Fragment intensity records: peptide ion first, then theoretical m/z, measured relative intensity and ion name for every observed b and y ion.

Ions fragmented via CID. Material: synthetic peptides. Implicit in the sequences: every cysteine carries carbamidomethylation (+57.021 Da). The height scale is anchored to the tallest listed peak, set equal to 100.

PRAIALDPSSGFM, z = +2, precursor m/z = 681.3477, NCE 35
254.161   2 b2+,
297.127   5 y2+,
325.198   2 b3+,
354.148   1 y3+,
369.219   2 b7++,
438.282   9 b4+,
441.180   3 y4+,
461.261   3 b9++,
504.777   4 b10++,
509.319   8 b5+,
528.212   3 y5+,
533.288   10 b11++,
606.822   67 b12++,
622.404   40 b6+,
625.265   91 y6+,
632.821   2 y12++,
737.430   100 b7+,
740.292   20 y7+,
834.483   3 b8+,
853.376   4 y8+,
921.515   8 b9+,
924.413   7 y9+,
1008.547   7 b10+,
1065.569   16 b11+,
1212.637   5 b12+

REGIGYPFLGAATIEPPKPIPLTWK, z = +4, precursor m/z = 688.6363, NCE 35
217.624   1 y3++,
338.674   1 b6++,
387.201   5 b7++,
427.760   2 y7++,
460.735   9 b8++,
513.278   2 b5+,
517.277   41 b9++,
540.334   11 y9++,
545.788   13 b10++,
547.324   3 y4+,
573.666   2 y16+++,
581.306   21 b11++,
588.861   9 y10++,
611.361   16 y17+++,
616.825   11 b12++,
633.344   2 b18+++,
644.377   5 y5+,
653.382   9 y11++,
665.695   3 b19+++,
667.349   16 b13++,
676.341   23 b6+,
709.924   22 y12++,
723.891   3 b14++,
760.448   35 y13++,
766.096   1 y21+++,
788.412   13 b15++,
795.966   32 y14++,
822.798   4 y23+++,
831.485   18 y15++,
836.938   1 b16++,
854.513   2 y7+,
859.996   100 y16++,
885.465   1 b17++,
916.538   23 y17++,
920.462   16 b8+,
949.512   1 b18++,
990.072   6 y18++,
1033.547   2 b9+,
1038.598   5 y19++

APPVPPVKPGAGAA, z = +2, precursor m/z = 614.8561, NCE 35
266.150   8 b3+,
335.698   3 y8++,
346.172   1 y5+,
365.218   41 b4+,
384.224   7 y9++,
432.751   24 y10++,
442.274   1 b9++,
443.225   4 y6+,
462.271   3 b5+,
470.784   2 b10++,
482.285   3 y11++,
506.303   5 b11++,
530.811   11 y12++,
534.814   2 b12++,
559.324   4 b6+,
570.332   16 b13++,
571.320   7 y7+,
579.338   32 y13++,
658.392   2 b7+,
767.441   3 y9+,
786.487   3 b8+,
864.494   100 y10+,
963.562   2 y11+,
1011.599   1 b11+,
1060.615   15 y12+

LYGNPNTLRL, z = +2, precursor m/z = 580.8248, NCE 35
277.155   25 b2+,
288.203   11 y2+,
334.176   6 b3+,
357.219   10 y6++,
401.287   8 y3+,
414.240   3 y7++,
442.751   2 y8++,
448.219   32 b4+,
502.335   6 y4+,
515.277   47 b9++,
524.283   14 y9++,
545.272   5 b5+,
616.378   7 y5+,
659.315   1 b6+,
713.430   100 y6+,
760.362   1 b7+,
827.473   10 y7+,
873.446   4 b8+,
884.495   77 y8+,
1029.548   11 b9+,
1047.558   3 y9+

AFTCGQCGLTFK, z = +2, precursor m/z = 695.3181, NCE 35
219.113   3 b2+,
294.181   7 y2+,
320.160   5 b3+,
395.229   21 y3+,
480.191   2 b4+,
508.313   3 y4+,
535.742   15 y9++,
537.213   1 b5+,
565.334   12 y5+,
586.265   100 y10++,
659.800   5 y11++,
665.271   7 b6+,
725.365   17 y6+,
825.302   4 b7+,
853.424   7 y7+,
882.323   2 b8+,
910.445   33 y8+,
995.407   11 b9+,
1070.476   18 y9+,
1096.455   6 b10+,
1171.523   12 y10+,
1243.523   4 b11+

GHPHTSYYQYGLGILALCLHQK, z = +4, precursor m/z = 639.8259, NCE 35
195.088   6 b2+,
263.161   1 y4++,
275.171   4 y2+,
292.140   3 b3+,
309.143   4 b6++,
315.140   1 b8+++,
328.188   1 y8+++,
343.176   1 y5++,
357.826   1 b9+++,
365.883   2 y9+++,
384.890   1 y10+++,
390.675   7 b7++,
399.718   3 y6++,
412.230   5 y3+,
422.585   2 y11+++,
429.199   4 b4+,
431.188   1 b11+++,
435.237   3 y7++,
468.883   1 b12+++,
472.206   18 b8++,
487.890   3 b13+++,
491.779   7 y8++,
495.946   6 y13+++,
525.314   7 y4+,
530.247   2 b5+,
536.236   33 b9++,
538.633   7 y14+++,
548.321   5 y9++,
563.279   4 b15+++,
576.832   20 y10++,
586.958   8 b16+++,
592.987   16 y15+++,
617.279   30 b6+,
617.767   20 b10++,
624.653   20 b17+++,
633.374   10 y11++,
646.278   3 b11++,
647.341   3 y16+++,
661.884   60 y12++,
676.352   2 y17+++,
685.345   10 y5+,
702.820   9 b12++,
710.035   5 y18+++,
715.691   4 b19+++,
731.331   13 b13++,
743.416   100 y13++,
755.721   5 y19+++,
761.377   5 b20+++,
780.342   14 b7+,
787.873   3 b14++,
788.072   83 y20+++,
798.429   21 y6+,
804.064   5 b21+++,
807.445   49 y14++,
833.758   3 y21+++,
844.415   10 b15++,
869.466   8 y7+,
879.934   8 b16++,
888.977   25 y15++,
936.476   2 b17++,
943.406   6 b8+,
970.509   14 y16++,
982.550   5 y8+,
1014.025   5 y17++,
1016.491   2 b18++,
1064.548   5 y18++,
1071.464   5 b9+

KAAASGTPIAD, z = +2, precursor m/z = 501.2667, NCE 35
200.139   2 b2+,
205.082   22 y2+,
271.176   2 b3+,
318.166   2 y3+,
342.214   13 b4+,
342.687   4 b8++,
399.229   11 b9++,
415.219   29 y4+,
429.246   7 b5+,
434.748   100 b10++,
486.267   7 b6+,
516.266   1 y5+,
573.288   4 y6+,
587.315   28 b7+,
660.320   11 y7+,
684.367   2 b8+,
731.357   4 y8+,
797.452   71 b9+,
802.394   2 y9+,
868.489   14 b10+

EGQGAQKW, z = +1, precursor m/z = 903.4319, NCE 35
315.130   8 b3+,
333.192   36 y2+,
443.188   50 b5+,
461.251   38 y3+,
532.288   9 y4+,
571.247   75 b6+,
589.309   48 y5+,
699.342   100 b7+,
717.368   31 y6+,
774.389   91 y7+